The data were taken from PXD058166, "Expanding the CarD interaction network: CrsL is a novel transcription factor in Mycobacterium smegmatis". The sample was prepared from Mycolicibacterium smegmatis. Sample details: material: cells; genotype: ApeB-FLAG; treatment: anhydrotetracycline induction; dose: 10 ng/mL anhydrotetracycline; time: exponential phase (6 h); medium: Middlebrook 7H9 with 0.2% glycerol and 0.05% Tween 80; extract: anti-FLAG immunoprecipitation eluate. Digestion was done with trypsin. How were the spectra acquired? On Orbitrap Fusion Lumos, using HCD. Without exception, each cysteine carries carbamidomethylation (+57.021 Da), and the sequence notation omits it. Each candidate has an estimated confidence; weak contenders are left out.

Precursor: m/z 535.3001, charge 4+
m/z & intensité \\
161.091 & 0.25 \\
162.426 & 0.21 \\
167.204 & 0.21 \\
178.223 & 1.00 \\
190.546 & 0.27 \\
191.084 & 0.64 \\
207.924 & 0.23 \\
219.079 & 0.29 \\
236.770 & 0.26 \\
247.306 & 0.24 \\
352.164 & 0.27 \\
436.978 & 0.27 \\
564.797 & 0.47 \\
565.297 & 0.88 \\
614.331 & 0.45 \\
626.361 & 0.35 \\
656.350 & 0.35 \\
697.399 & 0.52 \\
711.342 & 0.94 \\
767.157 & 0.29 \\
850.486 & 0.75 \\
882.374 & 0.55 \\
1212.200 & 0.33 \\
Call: ADARHPPVVQGVTLASLHAAK - 0.60
Fragment assignments:
626.361  y6
697.399  y7
564.797  b11++
614.331  b12++
656.350  b13-NH3++